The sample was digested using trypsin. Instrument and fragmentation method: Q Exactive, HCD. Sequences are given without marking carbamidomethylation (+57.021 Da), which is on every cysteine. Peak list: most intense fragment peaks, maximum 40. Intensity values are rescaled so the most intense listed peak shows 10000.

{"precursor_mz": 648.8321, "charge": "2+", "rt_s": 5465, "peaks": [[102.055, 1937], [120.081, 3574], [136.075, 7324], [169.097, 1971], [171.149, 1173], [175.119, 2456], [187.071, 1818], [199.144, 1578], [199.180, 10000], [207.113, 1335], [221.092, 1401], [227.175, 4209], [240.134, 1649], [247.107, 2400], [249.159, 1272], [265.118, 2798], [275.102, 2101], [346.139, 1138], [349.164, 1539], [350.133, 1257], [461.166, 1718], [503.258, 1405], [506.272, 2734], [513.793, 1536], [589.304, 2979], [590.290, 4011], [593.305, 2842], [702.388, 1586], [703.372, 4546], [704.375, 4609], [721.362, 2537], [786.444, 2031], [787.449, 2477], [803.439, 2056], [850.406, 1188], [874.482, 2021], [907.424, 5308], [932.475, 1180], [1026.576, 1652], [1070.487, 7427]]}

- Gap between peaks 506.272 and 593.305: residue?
  That is a gap of 87.033, so it matches serine (S) (residue mass 87.032).

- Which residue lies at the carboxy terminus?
  Arginine, R.

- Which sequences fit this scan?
  LIYGEQSPYAR, probability 99%

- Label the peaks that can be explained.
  {"102.055": "immonium E", "136.075": "immonium Y", "175.119": "y1", "187.071": "int GE", "199.180": "a2", "221.092": "int YG", "227.175": "b2", "350.133": "int YGE", "506.272": "y4", "593.305": "y5", "721.362": "y6", "850.406": "y7", "907.424": "y8", "1070.487": "y9"}
Probably mixed in: FSEETLSNVGGR, charge 2, m/z 648.32; its peaks: y6 589.304, y7 702.388, y8 803.439, y9 932.475